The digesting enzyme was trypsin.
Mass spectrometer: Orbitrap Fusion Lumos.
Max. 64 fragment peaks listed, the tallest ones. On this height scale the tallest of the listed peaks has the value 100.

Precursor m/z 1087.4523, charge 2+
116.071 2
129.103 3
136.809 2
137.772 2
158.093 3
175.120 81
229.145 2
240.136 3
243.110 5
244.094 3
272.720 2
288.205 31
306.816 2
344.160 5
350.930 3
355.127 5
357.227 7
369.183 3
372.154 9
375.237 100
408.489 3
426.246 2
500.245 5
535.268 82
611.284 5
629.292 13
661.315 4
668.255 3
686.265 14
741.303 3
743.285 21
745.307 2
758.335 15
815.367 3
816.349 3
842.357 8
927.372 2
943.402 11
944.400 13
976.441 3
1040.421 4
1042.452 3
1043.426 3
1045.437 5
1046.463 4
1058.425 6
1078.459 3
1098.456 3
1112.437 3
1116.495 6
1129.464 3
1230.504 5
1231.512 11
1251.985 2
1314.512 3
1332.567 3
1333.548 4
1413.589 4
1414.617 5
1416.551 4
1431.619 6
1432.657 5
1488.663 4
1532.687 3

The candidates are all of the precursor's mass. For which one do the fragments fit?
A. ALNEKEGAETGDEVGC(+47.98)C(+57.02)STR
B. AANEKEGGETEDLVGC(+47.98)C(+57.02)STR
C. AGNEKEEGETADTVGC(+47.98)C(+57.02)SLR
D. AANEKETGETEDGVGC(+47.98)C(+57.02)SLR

Chosen: C (AGNEKEEGETADTVGC(+47.98)C(+57.02)SLR).

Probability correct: 90%
Peak annotations: 175.120 is y1; 288.205 is y2; 375.237 is y3; 535.268 is y4; 686.265 is y5; 743.285 is y6; 842.357 is y7; 943.402 is y8; 1058.425 is y9; 1129.464 is y10; 1230.504 is y11; 243.110 is b3; 372.154 is b4; 500.245 is b5; 629.292 is b6; 758.335 is b7; 815.367 is b8; 944.400 is b9; 1045.437 is b10; 1116.495 is b11; 1231.512 is b12; 1332.567 is b13; 1431.619 is b14; 1488.663 is b15; 158.093 is y1-NH3; 357.227 is y3-H2O; 668.255 is y5-H2O; 1040.421 is y9-H2O; 1112.437 is y10-NH3; 1043.426 is y19-NH3++; 355.127 is b4-NH3; 611.284 is b6-H2O; 741.303 is b7-NH3; 927.372 is b9-NH3; 1414.617 is b14-NH3; 344.160 is a4; 1078.459 is precursor-H2O++; 244.094 is int(NE)